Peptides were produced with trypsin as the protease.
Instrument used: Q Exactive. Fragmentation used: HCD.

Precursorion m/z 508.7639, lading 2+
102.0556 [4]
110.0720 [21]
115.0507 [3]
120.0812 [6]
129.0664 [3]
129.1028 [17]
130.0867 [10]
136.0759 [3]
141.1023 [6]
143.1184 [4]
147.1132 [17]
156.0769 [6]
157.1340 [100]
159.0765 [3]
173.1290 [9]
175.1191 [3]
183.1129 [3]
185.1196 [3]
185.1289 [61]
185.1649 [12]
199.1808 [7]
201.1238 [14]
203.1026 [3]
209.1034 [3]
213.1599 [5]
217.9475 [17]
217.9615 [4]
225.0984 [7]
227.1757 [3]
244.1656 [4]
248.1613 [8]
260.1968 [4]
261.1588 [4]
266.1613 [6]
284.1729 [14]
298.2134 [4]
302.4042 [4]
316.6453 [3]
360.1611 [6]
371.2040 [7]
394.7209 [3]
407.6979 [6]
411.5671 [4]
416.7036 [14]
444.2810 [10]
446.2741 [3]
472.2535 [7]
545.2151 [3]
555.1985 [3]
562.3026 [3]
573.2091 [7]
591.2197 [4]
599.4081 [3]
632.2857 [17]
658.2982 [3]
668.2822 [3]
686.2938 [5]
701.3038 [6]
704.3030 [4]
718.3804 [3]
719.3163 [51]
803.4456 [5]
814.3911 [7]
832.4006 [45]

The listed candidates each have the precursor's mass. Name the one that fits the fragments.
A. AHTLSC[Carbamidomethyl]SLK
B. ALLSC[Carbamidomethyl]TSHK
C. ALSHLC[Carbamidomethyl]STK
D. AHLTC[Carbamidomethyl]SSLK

B, peptide ALLSC[Carbamidomethyl]TSHK.

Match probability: 0.99
Matched peaks: a2 at 157.13; b2 at 185.13; y6 at 719.32; y7 at 832.40; H immonium at 110.07; y1-H2O at 129.10; y1 at 147.11; y5 at 632.29; y2 at 284.17; y7++ at 416.70; internal-LS at 201.12; y1-NH3 at 130.09; internal-LS-CO at 173.13; internal-LL-CO at 199.18; y4 at 472.25; y7-H2O at 814.39; y3 at 371.20; internal-SH at 225.10; y2-H2O at 266.16; y6++ at 360.16; y7-H2O++ at 407.70; y6-H2O at 701.30; b3 at 298.21; internal-LS-H2O at 183.11; internal-LL at 227.18; y5++ at 316.65